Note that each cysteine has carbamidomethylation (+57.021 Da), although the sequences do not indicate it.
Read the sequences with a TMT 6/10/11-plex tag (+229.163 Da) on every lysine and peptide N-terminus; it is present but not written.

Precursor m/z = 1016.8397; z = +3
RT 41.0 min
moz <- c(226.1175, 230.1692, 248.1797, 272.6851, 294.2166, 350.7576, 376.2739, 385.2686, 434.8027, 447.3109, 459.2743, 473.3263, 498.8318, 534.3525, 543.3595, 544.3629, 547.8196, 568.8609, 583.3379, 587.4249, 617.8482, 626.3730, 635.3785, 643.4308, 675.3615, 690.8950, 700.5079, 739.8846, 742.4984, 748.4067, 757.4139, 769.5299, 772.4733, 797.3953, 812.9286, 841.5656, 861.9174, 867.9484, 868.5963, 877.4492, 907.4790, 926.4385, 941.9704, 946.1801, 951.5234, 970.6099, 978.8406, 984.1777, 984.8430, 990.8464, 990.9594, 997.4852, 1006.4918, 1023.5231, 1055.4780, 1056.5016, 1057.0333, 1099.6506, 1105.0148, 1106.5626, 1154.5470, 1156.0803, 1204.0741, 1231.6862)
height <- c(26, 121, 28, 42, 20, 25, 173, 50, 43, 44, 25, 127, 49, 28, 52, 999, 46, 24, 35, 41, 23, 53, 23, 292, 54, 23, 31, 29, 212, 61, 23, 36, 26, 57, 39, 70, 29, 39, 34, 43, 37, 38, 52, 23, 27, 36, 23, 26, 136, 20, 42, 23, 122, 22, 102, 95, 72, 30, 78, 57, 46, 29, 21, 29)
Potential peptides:
* KLS[+79.9663]VQAS[+79.9663]DEDEEEEVVVPAK | firm
Chemical formula: C117[13C]12H215N26[15N]3O50P2
Calculated mass: 3047.4961 Da
Share of listed intensity explained: 69%
Bonds covered: 12 of 19
Protein: ATP-binding cassette sub-family F member 1 (abcf1, Q6NV15)
Taxon: Danio rerio
Measured neutral mass: 3047.497 Da
Peak annotations: 230.1692 -> intact tag | 272.6851 -> y3++ | 294.2166 -> b1++ | 350.7576 -> b2++ | 376.2739 -> y1 | 385.2686 -> b3-H3PO4++ | 434.8027 -> b4-H3PO4++ | 447.3109 -> y2 | 498.8318 -> b5-H3PO4++ | 534.3525 -> b6-H3PO4++ | 544.3629 -> y3 | 547.8196 -> b5++ | 583.3379 -> b6++ | 587.4249 -> b1 | 617.8482 -> b7-H3PO4++ | 643.4308 -> y4 | 675.3615 -> b8-H3PO4++ | 700.5079 -> b2 | 739.8846 -> b9-H3PO4++ | 742.4984 -> y5 | 769.5299 -> b3-H3PO4 | 797.3953 -> b10-H3PO4++ | 841.5656 -> y6 | 861.9174 -> b11-H3PO4++ | 868.5963 -> b4-H3PO4 | 926.4385 -> b12-H3PO4++ | 970.6099 -> y7 | 984.1777 -> p-H3PO4+++ | 990.9594 -> b13-H3PO4++ | 1055.4780 -> b14-H3PO4++ | 1099.6506 -> y8 | 1105.0148 -> b15-H3PO4++ | 1154.5470 -> b16-H3PO4++ | 1204.0741 -> b17-H3PO4++

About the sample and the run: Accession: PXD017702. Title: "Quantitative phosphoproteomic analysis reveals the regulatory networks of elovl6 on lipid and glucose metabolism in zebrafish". The sample material stems from Danio rerio. The study asks how loss of the fatty acid elongase elovl6 rewires lipid and glucose metabolism in zebrafish liver. Livers of wild-type and elovl6 knockout fish (three fish pooled per sample, three samples per genotype) were analysed by transcriptomics, TMT proteomics and TMT phosphoproteomics. These runs are high-pH fractions of one TMT-labelled, phosphopeptide-enriched pool holding both genotypes. Experimental condition: material: liver; extract: IMAC phosphopeptide enrichment; tmt mix: wild type and elovl6 knockout livers. The proteins underwent trypsin digestion. Precursors were fragmented using HCD; instrument: Q Exactive Plus.